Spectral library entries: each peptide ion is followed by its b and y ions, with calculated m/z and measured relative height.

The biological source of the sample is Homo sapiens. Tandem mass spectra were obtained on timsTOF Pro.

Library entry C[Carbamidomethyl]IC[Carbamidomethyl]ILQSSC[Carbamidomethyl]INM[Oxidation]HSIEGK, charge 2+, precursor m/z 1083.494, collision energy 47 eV
274.122, 67 = b2
333.177, 33 = y3
434.153, 56 = b3
446.261, 28 = y4
533.293, 28 = y5
547.237, 100 = b4
660.321, 46 = b5
788.379, 54 = b6
817.387, 27 = y7
875.411, 60 = b7
931.430, 33 = y8
962.443, 43 = b8
1044.514, 39 = y9
1204.545, 48 = y10
1235.558, 58 = b10
1291.577, 48 = y11
1349.601, 30 = b11
1378.609, 38 = y12
1506.667, 73 = y13
1619.752, 28 = y14

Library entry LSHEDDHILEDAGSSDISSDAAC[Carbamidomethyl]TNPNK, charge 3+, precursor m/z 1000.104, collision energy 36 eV
358.208, 65 = y3
472.251, 71 = y4
573.299, 23 = y5
582.751, 49 = y11(2+)
595.278, 44 = b10(2+)
688.310, 51 = b12(2+)
716.821, 73 = b13(2+)
733.330, 10 = y6
760.337, 100 = b14(2+)
804.367, 53 = y7
834.338, 11 = b7
861.366, 66 = b16(2+)
875.404, 48 = y8
917.908, 91 = b17(2+)
947.422, 49 = b8
961.424, 70 = b18(2+)
990.431, 49 = y9
1026.445, 42 = y20(2+)
1062.454, 48 = b20(2+)
1077.463, 53 = y10
1097.972, 91 = b21(2+)
1133.491, 49 = b22(2+)
1164.495, 59 = y11
1213.506, 57 = b23(2+)
1277.579, 28 = y12
1321.051, 59 = b25(2+)
1426.599, 56 = b27(2+)
1479.638, 22 = y14

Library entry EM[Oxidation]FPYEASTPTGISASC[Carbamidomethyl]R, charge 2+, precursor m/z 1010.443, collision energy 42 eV
277.085, 86 = b2
335.150, 55 = y2
422.182, 49 = y3
424.154, 83 = b3
493.219, 43 = y4
521.206, 95 = b4
580.251, 88 = y5
684.270, 63 = b5
693.335, 22 = y6
750.356, 39 = y7
813.312, 49 = b6
851.404, 38 = y8
884.349, 38 = b7
948.457, 100 = y9
971.382, 41 = b8
1049.504, 22 = y10
1072.429, 48 = b9
1136.536, 50 = y11
1207.574, 10 = y12
1336.616, 48 = y13
1440.635, 10 = b13
1596.732, 55 = y15
1598.704, 10 = b15

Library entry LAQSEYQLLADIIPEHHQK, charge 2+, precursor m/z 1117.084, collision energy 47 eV
549.289, 20 = y4
692.325, 36 = b6
775.385, 33 = y6
820.384, 30 = b7
888.469, 28 = y7
933.468, 23 = b8
1001.553, 12 = y8
1046.552, 21 = b9
1116.580, 24 = y9
1117.589, 100 = b10
1187.617, 16 = y10
1300.701, 7 = y11
1541.844, 23 = y13